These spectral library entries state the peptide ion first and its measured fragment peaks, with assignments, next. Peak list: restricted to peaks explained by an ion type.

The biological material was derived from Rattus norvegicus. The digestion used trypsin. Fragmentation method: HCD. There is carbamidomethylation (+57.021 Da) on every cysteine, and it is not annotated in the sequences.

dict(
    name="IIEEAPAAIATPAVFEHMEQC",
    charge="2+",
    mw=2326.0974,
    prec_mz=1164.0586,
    mz=[199.181, 227.176, 240.135, 243.135, 312.121, 330.129, 353.220, 356.219, 424.257, 443.214, 485.261, 528.304, 556.300, 704.254, 724.385, 795.427, 877.400, 886.418, 913.428, 979.540, 980.367, 1079.426, 1247.522, 1348.577, 1419.603, 1532.694, 1603.742, 1674.768, 1771.819],
    ab=[20, 31, 22, 7, 9, 63, 23, 10, 12, 67, 40, 29, 65, 27, 10, 40, 20, 62, 9, 9, 36, 10, 91, 54, 87, 41, 12, 9, 100],
    ann=["a2", "b2", "internal APA", "internal IE", "internal EEA-H2O", "internal EEA", "internal PAAI", "b3", "internal PAAIA", "internal IEEA", "b4", "a5", "b5", "y5", "b7", "b8", "y16-H2O 2+", "y16 2+", "y17-NH3 2+", "b10", "y7", "y8", "y10", "y11", "y12", "y13", "y14", "y15", "y16"]
)
Assignment confidence: 99%

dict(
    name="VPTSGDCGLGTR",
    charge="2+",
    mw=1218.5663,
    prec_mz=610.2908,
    mz=[169.134, 171.114, 175.119, 197.129, 199.107, 276.171, 298.176, 333.189, 367.199, 461.706, 503.223, 503.291, 512.232, 551.753, 557.254, 560.757, 601.285, 663.326, 778.348, 835.371, 922.408, 1005.453, 1023.451, 1120.492],
    ab=[14, 6, 5, 13, 7, 2, 3, 3, 1, 2, 5, 3, 2, 6, 1, 100, 11, 8, 2, 10, 23, 1, 24, 6],
    ann=["a2", "internal GL", "y1", "b2", "internal PT", "y2", "b3", "y3", "b4-H2O", "y9 2+", "y10-H2O 2+", "y5", "y10 2+", "y11-H2O 2+", "b6", "y11 2+", "precursor-H2O 2+", "y6", "y7", "y8", "y9", "y10-H2O", "y10", "y11"]
)
Assignment confidence: 99%

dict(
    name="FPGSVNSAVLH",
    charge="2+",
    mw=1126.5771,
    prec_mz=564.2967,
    mz=[110.072, 120.081, 155.081, 156.077, 171.112, 217.133, 240.133, 242.112, 245.128, 251.149, 258.144, 269.161, 341.179, 368.228, 372.188, 439.263, 470.239, 481.756, 490.761, 526.294, 555.292, 555.783, 640.340, 739.398, 859.421, 883.461, 972.500, 980.509],
    ab=[14, 17, 3, 47, 2, 11, 2, 2, 8, 3, 4, 17, 2, 3, 2, 2, 2, 9, 100, 3, 3, 3, 10, 7, 7, 27, 7, 8],
    ann=["immonium H", "immonium F", "internal PG", "y1", "internal AV", "a2", "internal SAV-H2O", "internal PGS", "b2", "y2-H2O", "internal SAV", "y2", "internal PGSV", "y3", "internal VNSA", "y4", "b5-H2O", "y10-H2O 2+", "y10 2+", "y5", "precursor-H2O 2+", "precursor-NH3 2+", "y6", "y7", "b9", "y9", "b10", "y10"]
)
Assignment confidence: 99%